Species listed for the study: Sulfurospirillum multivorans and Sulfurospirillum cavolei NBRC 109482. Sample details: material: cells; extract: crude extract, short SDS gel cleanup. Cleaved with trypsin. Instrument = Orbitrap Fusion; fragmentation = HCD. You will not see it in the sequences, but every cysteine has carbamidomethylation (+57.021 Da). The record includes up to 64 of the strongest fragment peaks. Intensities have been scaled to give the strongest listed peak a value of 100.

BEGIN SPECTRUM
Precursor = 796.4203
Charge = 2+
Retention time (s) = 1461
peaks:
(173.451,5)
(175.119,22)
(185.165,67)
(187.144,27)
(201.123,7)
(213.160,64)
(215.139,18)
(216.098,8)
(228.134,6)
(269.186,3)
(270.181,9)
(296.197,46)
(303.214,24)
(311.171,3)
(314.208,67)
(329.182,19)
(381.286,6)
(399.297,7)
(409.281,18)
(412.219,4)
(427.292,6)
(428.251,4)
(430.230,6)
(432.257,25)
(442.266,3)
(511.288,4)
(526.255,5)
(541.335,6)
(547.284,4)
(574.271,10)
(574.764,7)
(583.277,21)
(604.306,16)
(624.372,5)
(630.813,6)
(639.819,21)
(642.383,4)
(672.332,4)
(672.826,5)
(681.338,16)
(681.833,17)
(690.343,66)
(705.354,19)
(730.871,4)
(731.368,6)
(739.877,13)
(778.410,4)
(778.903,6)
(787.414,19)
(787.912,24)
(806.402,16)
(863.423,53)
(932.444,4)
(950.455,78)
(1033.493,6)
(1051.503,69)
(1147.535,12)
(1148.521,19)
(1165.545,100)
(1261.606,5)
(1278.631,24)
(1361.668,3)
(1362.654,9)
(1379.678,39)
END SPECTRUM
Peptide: IVTLNTSGTTGDEKR
Assignment confidence: 99%
Modified residues: none | Elemental formula: C65H114N20O26 | Monoisotopic mass: 1590.8213 Da | Precursor mass error: +3.0 ppm | Precursor neutral mass: 1590.826 Da | Order not fixed by the main ion series: none
Fragment annotation:
- y1+, 175.119
- y2+, 303.214
- y3+, 432.257
- y4+, 547.284
- y5+, 604.306
- y6+, 705.354
- y7+, 806.402
- y8+, 863.423
- y9+, 950.455
- y10+, 1051.503
- y10++, 526.255
- y11+, 1165.545
- y11++, 583.277
- y12+, 1278.631
- y12++, 639.819
- y13+, 1379.678
- y13++, 690.343
- y14++, 739.877
- b2+, 213.160
- b3+, 314.208
- b4+, 427.292
- b5+, 541.335
- b6+, 642.383
- y9-H2O+, 932.444
- y10-H2O+, 1033.493
- y11-H2O+, 1147.535
- y11-NH3+, 1148.521
- y11-H2O++, 574.271
- y11-NH3++, 574.764
- y12-NH3+, 1261.606
- y12-H2O++, 630.813
- y13-H2O+, 1361.668
- y13-NH3+, 1362.654
- y13-H2O++, 681.338
- y13-NH3++, 681.833
- y14-H2O++, 730.871
- y14-NH3++, 731.368
- b3-H2O+, 296.197
- b4-H2O+, 409.281
- b6-H2O+, 624.372
- a2+, 185.165
- a4+, 399.297
- precursor-H2O++, 787.414
- precursor-NH3++, 787.912
- int TL-CO, 187.144
- int VT, 201.123
- int TL, 215.139
- int NT, 216.098
- int LN, 228.134
- int TLN-H2O, 311.171
- int TLN, 329.182
- int VTLN, 428.251
- int TLNT, 430.230